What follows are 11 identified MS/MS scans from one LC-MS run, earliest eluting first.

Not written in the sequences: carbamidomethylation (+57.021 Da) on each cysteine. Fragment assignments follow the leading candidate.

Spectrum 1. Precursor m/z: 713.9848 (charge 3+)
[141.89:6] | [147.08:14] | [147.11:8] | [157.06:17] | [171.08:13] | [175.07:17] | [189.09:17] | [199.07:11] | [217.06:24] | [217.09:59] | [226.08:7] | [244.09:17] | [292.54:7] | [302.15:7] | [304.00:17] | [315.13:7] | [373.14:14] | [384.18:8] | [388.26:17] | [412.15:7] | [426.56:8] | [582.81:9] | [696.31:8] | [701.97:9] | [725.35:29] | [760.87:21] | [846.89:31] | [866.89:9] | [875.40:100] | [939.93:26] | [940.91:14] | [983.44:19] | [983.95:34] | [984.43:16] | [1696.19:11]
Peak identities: {"147.11": "y(1)+", "388.26": "y(3)+", "725.35": "y(13)++", "760.87": "y(14)++", "846.89": "y(16)++", "875.40": "y(17)++", "939.93": "y(18)++", "983.44": "y(19)++", "175.07": "b(2)+", "866.89": "y(17)-NH3++", "157.06": "b(2)-H2O+", "244.09": "b(3)-H2O+", "373.14": "b(4)-H2O+", "147.08": "a(2)+", "171.08": "TS-H2O internal", "189.09": "TS internal", "983.95": "y(19)++ isotope"}
Top hit: SSSEGGDAGNDTRNTTSDLQK
Chance of being right: 90%
Also possible: -

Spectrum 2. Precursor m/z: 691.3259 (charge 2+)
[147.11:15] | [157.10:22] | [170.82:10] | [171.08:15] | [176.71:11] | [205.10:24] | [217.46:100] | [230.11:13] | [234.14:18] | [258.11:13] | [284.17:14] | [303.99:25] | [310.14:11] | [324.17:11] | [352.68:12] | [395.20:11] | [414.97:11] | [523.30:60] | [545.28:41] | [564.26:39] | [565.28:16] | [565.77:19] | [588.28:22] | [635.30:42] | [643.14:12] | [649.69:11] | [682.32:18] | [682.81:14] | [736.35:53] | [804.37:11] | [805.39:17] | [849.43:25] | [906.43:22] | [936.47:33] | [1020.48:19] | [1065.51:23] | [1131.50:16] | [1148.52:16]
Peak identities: {"147.11": "y(1)+", "234.14": "y(2)+", "564.26": "y(6)+", "635.30": "y(7)+", "736.35": "y(8)+", "849.43": "y(9)+", "936.47": "y(10)+", "1065.51": "y(11)+", "1148.52": "b(12)+", "588.28": "y(12)-H2O++", "171.08": "b(2)-H2O+", "682.32": "prec-H2O++", "230.11": "TQ internal", "258.11": "QE internal"}
Top hit: STQESLTAGGTDSK
Chance of being right: 99%
Also possible: -

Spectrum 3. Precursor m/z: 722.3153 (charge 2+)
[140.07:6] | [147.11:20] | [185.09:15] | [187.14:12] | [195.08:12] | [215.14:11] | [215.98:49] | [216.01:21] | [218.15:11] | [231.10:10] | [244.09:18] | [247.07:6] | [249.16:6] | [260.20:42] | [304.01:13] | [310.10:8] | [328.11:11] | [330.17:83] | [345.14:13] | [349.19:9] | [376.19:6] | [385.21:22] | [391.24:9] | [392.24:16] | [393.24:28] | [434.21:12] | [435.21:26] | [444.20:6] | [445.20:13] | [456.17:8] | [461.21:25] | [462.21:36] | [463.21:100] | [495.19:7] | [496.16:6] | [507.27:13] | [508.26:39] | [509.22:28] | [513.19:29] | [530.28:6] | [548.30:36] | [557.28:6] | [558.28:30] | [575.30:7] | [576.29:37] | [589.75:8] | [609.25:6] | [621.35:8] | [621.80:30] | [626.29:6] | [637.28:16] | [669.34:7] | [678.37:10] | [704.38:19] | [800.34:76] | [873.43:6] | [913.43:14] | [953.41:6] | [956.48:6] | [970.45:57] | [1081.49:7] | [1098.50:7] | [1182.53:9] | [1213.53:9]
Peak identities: {"147.11": "y(1)+", "218.15": "y(2)+", "349.19": "y(3)+", "509.22": "y(4)+", "637.28": "y(5)+", "800.34": "y(6)+", "913.43": "y(7)+", "970.45": "y(8)+", "1098.50": "y(9)+", "1213.53": "y(10)+", "231.10": "b(2)+", "328.11": "b(3)-H2O+", "456.17": "b(4)-H2O+", "513.19": "b(5)-H2O+", "345.14": "TDQ internal"}
Top hit: ETDQGIYQCMAK
Chance of being right: 99%
Also possible: -

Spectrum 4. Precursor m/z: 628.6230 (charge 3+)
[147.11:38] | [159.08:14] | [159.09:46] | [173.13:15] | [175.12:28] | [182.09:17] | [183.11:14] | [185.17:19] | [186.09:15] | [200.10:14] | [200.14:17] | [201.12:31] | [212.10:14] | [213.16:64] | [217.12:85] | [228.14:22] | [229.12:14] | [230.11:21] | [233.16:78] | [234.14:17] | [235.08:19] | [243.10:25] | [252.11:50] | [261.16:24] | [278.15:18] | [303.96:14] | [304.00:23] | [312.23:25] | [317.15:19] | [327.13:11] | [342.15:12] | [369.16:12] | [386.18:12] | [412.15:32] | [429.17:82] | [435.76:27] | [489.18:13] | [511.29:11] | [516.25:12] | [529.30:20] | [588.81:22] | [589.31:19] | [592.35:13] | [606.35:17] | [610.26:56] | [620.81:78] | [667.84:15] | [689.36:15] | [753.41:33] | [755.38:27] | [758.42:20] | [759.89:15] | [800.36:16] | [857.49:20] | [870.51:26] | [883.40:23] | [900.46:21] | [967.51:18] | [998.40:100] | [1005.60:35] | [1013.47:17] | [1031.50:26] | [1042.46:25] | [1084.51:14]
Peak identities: {"147.11": "y(1)+", "278.15": "y(2)+", "755.38": "y(6)+", "1013.47": "y(8)+", "1084.51": "y(9)+", "229.12": "b(2)+", "800.36": "b(7)+", "201.12": "a(2)+"}
Top hit: DLSHM[+15.9949]VTAEESQYVMK
Chance of being right: 90%
Also possible: -

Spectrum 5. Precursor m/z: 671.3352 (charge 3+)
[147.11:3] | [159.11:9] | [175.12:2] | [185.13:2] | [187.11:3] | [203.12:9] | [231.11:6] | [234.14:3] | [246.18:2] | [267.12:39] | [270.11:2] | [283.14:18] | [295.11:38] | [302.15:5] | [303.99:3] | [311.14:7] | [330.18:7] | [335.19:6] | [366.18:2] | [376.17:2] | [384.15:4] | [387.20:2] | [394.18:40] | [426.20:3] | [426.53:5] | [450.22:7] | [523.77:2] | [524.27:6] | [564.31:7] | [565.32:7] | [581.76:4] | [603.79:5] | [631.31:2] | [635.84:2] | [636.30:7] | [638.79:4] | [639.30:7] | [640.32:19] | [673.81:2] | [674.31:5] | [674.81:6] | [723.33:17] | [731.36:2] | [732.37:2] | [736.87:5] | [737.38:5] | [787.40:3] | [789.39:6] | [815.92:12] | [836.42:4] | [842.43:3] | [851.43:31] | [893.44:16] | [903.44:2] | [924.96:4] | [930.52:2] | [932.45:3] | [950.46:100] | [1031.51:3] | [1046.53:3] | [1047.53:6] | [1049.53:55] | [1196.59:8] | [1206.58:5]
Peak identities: {"175.12": "y(1)+", "635.84": "y(11)++", "736.87": "y(13)++", "787.40": "y(14)++", "815.92": "y(15)++", "851.43": "y(16)++", "924.96": "y(17)++", "311.14": "b(2)+", "842.43": "y(16)-H2O++", "283.14": "a(2)+"}
Top hit: YFAGTMAEETAPAVLERR
Chance of being right: 90%
Also possible: -
Likely co-fragmented peptide: M[+15.9949]FVGGLSWDTSK/2 at m/z 672.32, with y(1)+ 147.11, y(2)+ 234.14, b(2)+ 295.11, y(3)+ 335.19, b(3)+ 394.18, y(4)+ 450.22, y(5)+ 636.30, y(6)+ 723.33, y(7)+ 836.42, y(8)+ 893.44, y(9)+ 950.46, y(10)+ 1049.53, y(11)+ 1196.59

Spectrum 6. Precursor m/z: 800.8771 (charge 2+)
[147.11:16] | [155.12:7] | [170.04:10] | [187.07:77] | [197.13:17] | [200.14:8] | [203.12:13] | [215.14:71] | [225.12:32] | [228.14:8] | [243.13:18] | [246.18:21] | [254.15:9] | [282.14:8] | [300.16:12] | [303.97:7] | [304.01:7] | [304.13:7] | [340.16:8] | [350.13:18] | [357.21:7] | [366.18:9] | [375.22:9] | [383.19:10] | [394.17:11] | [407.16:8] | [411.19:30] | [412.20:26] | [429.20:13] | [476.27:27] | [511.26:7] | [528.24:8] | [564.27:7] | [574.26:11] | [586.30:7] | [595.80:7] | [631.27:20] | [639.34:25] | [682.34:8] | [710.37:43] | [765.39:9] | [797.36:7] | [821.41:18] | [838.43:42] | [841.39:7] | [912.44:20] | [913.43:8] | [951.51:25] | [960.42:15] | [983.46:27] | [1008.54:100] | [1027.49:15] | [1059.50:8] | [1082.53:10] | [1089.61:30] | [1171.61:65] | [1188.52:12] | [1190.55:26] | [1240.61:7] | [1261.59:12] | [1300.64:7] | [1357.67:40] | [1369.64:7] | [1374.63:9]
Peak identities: {"147.11": "y(1)+", "765.39": "y(7)+", "383.19": "y(7)++", "1027.49": "y(9)+", "1190.55": "y(10)+", "1261.59": "y(11)+", "340.16": "b(4)+", "574.26": "b(6)+", "200.14": "y(2)-H2O+", "394.17": "b(5)-NH3+"}
Top hit: GPNAAYDFSQAFNAK
Chance of being right: 90%
Also possible: -
Likely co-fragmented peptide: ELGEYGLQAYTEVK/2 at m/z 800.40, with b(2)+ 243.13, y(2)+ 246.18, b(3)+ 300.16, y(3)+ 375.22, b(4)+ 429.20, y(4)+ 476.27, y(5)+ 639.34, y(6)+ 710.37, y(7)+ 838.43, y(8)+ 951.51, y(9)+ 1008.54, y(10)+ 1171.61, y(11)+ 1300.64, y(12)+ 1357.67

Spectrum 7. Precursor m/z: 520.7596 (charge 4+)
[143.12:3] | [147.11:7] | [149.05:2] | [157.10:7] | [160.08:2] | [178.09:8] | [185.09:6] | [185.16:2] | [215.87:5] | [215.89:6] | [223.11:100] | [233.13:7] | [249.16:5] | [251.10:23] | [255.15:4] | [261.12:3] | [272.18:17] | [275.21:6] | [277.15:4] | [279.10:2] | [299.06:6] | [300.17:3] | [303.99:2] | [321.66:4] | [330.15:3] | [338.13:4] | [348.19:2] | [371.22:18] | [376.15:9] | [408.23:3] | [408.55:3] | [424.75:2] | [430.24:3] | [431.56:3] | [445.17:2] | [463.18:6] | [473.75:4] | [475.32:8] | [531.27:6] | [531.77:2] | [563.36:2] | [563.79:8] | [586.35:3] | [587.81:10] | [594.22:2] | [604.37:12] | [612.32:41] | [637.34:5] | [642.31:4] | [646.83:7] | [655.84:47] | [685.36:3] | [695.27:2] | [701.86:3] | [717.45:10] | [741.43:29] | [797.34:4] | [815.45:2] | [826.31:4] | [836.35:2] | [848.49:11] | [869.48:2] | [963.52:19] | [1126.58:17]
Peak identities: {"147.11": "y(1)+", "563.36": "y(4)+", "815.45": "y(6)+", "408.23": "y(6)++", "473.75": "y(7)++", "587.81": "y(9)++", "637.34": "y(10)++", "701.86": "y(11)++", "277.15": "b(2)+", "348.19": "b(3)+", "249.16": "a(2)+"}
Top hit: LYASDQEVLDMHDFLRK
Chance of being right: 90%
Also possible: -
Likely co-fragmented peptide: SYSPYDMLESIKK/3 at m/z 520.93, with b(2)+ 251.10, y(2)+ 275.21, b(3)+ 338.13, y(4)+ 475.32, y(5)+ 604.37, y(6)+ 717.45, y(7)+ 848.49, y(8)+ 963.52, y(9)+ 1126.58

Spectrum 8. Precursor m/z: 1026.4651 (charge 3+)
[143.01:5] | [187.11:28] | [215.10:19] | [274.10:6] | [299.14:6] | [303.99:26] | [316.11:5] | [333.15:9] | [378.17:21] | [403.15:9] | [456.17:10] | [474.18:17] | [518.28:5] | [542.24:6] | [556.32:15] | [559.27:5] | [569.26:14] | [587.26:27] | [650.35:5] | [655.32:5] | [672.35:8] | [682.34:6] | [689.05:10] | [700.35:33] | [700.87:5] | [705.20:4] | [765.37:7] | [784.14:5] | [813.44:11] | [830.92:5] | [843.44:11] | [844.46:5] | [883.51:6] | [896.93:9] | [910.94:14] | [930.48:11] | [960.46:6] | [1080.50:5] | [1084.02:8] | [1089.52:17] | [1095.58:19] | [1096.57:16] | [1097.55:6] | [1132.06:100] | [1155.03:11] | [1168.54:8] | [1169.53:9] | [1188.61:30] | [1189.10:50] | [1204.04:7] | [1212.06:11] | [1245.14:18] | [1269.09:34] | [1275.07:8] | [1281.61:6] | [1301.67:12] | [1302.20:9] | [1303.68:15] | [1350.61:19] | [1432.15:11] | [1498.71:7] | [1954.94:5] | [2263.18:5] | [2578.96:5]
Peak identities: {"518.28": "y(4)+", "843.44": "y(7)+", "930.48": "y(8)+", "1303.68": "y(11)+", "830.92": "y(15)++", "910.94": "y(16)++", "960.46": "y(17)++", "1089.52": "y(19)++", "1155.03": "y(20)++", "1212.06": "y(21)++", "1269.09": "y(22)++", "1350.61": "y(23)++", "1432.15": "y(24)++", "215.10": "b(2)+", "378.17": "b(3)+", "1188.61": "y(10)-H2O+", "1080.50": "y(19)-H2O++", "187.11": "a(2)+"}
Top hit: DVYYNNMEEVCGGDKPYLSPDILEEK
Chance of being right: 99%
Also possible: -

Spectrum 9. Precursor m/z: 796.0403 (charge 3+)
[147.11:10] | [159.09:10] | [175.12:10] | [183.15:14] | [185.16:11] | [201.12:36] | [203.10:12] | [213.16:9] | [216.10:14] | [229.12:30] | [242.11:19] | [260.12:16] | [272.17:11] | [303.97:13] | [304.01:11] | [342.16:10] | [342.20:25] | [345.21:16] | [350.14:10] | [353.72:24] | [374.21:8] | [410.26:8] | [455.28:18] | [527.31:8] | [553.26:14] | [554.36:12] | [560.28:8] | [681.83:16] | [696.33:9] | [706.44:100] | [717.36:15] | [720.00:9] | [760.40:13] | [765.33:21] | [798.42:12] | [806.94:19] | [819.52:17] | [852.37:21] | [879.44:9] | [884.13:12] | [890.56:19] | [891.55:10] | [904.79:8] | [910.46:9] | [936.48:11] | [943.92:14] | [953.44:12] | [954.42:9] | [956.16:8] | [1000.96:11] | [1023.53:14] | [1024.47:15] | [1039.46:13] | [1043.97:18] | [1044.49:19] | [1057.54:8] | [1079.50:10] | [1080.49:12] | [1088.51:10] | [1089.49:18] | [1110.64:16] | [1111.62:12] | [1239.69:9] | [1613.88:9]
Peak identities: {"175.12": "y(1)+", "553.26": "y(4)+", "765.33": "y(6)+", "852.37": "y(7)+", "1024.47": "y(9)+", "943.92": "y(16)++", "1043.97": "y(18)++", "1079.50": "y(19)++", "720.00": "y(19)+++", "229.12": "b(2)+", "910.46": "b(8)+", "1023.53": "b(9)+", "681.83": "b(12)++", "201.12": "a(2)+"}
Top hit: DLASLCHLLHSDATSPDAFCR
Chance of being right: 90%
Also possible: -
Likely co-fragmented peptide: TTGIVMDSGDGVTHTVPIYEGYALPHAILR/4 at m/z 796.66, with b(2)+ 203.10, b(3)+ 260.12, y(6)+ 706.44, y(7)+ 819.52, y(8)+ 890.56, y(10)+ 1110.64, y(11)+ 1239.69

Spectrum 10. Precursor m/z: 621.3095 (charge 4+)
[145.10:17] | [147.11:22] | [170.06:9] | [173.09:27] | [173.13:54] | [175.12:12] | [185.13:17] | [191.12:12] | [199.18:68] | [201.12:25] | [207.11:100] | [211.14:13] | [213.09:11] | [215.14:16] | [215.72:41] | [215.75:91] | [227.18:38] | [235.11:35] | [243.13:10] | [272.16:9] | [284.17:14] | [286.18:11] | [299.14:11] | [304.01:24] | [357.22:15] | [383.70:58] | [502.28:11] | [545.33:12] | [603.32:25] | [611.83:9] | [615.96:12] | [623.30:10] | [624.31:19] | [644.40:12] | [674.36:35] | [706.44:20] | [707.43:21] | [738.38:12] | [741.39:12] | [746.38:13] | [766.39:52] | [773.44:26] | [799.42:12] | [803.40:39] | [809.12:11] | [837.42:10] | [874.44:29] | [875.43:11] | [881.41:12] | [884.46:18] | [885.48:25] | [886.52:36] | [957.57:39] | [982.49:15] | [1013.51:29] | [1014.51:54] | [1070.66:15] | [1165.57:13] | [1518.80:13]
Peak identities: {"147.11": "y(1)+", "284.17": "y(2)+", "502.28": "y(4)+", "603.32": "y(5)+", "674.36": "y(6)+", "803.40": "y(7)+", "874.44": "y(8)+", "1165.57": "y(11)+", "982.49": "y(18)++", "235.11": "b(2)+", "837.42": "y(15)-H2O++", "207.11": "a(2)+"}
Top hit: AYGNLGNTHYLLGSFAEATAFHK
Chance of being right: 90%
Also possible: -

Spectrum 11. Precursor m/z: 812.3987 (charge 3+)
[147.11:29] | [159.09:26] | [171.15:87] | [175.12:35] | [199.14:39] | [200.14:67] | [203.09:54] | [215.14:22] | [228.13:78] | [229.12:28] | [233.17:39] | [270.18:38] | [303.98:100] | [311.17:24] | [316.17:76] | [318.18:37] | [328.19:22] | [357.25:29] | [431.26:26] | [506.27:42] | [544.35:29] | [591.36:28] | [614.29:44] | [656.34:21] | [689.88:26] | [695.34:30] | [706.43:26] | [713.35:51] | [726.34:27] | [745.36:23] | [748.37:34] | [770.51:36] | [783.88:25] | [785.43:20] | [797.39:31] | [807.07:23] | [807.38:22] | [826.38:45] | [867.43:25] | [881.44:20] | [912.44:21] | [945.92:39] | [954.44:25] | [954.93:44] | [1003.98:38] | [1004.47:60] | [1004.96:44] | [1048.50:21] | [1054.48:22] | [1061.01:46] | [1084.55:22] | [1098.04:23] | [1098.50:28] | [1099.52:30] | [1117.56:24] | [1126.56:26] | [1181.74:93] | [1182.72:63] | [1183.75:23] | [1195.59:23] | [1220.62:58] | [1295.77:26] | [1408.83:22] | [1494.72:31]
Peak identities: {"175.12": "y(1)+", "726.34": "y(6)+", "797.39": "y(7)+", "1098.50": "y(9)+", "954.44": "y(16)++", "1003.98": "y(17)++", "203.09": "b(2)+", "316.17": "b(3)+", "785.43": "b(7)+", "945.92": "y(16)-NH3++", "159.09": "imm(W)", "1004.47": "y(17)++ isotope"}
Top hit: MALLVQELSSHQWDAADDIHR
Chance of being right: 90%
Also possible: -
Likely co-fragmented peptide: NLTNPNTVIILIGNK/2 at m/z 812.47, with y(1)+ 147.11, b(2)+ 228.13, y(3)+ 318.18, y(4)+ 431.26, y(5)+ 544.35, y(7)+ 770.51, y(12)+ 1295.77

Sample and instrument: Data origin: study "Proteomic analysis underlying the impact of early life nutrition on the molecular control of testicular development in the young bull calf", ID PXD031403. Taxon: Bos taurus. Testis tissue homogenized, digested with PreOmics iST kit; label-free DDA on Q Exactive HF-X with M-Class UPLC, C18 column, 85 min gradient. Recorded for this sample: material: testes parenchyma. Proteins were subjected to digestion with trypsin. Fragmentation was carried out by HCD.